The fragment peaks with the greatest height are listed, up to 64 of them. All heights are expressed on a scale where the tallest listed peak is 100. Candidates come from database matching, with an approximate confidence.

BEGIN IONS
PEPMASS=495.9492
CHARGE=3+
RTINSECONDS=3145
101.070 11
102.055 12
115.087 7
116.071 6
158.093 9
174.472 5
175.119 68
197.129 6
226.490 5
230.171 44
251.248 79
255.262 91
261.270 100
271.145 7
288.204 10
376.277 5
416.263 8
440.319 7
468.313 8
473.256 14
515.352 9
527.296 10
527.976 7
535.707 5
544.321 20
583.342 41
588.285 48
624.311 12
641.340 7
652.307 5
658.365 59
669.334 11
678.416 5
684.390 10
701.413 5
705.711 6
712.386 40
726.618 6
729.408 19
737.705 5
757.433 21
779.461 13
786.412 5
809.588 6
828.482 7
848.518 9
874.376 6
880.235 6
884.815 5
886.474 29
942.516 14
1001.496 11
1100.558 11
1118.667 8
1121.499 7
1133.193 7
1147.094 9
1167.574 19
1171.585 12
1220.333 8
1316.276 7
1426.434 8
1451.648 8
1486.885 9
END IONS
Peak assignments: immonium Q 101.070, immonium E 102.055, y(1)-NH3 158.093, y(1) 175.119, whole tag 230.171, y(2) 288.204, y(3) 416.263, b(2)-NH3 468.313, y(4)-NH3 527.296, y(4) 544.321, b(3)-NH3 583.342, y(5)-NH3 641.340, y(5) 658.365, a(4) 701.413, b(4)-NH3 712.386, b(4) 729.408, y(6) 757.433, b(5) 828.482, y(7) 886.474, b(6) 942.516, y(8) 1001.496, y(9) 1100.558
Peptide matches:
1. (tmt)-RVDEVNQQLR	0.99
PTMs: a TMT 6/10/11-plex tag on the N-terminus | Formula: C59[13C]4H109N20[15N]O20 | Precursor error: -0.3 ppm | Share of listed intensity explained: 43% | Bond coverage: 9 of 9 | From protein: Ribosome-binding protein 1 (MGAL_10B058790, A0A8B6CZE9) | Taxon: Mytilus galloprovincialis | Order not fixed by the main ion series: none

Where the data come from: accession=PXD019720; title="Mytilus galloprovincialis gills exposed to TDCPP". The sample originates from Mytilus galloprovincialis. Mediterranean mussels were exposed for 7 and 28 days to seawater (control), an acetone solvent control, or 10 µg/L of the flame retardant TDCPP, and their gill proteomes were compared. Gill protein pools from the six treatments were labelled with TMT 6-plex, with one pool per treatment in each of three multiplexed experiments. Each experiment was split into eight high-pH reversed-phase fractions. Conditions of this sample: run type: fraction series; material: gills; mixed conditions: control, solvent control (acetone) and TDCPP 10 µg/L at 7 and 28 days; extract: high pH reversed-phase peptide fraction; fraction: fraction 3. The digestion used trypsin. Spectra from LTQ Orbitrap Elite.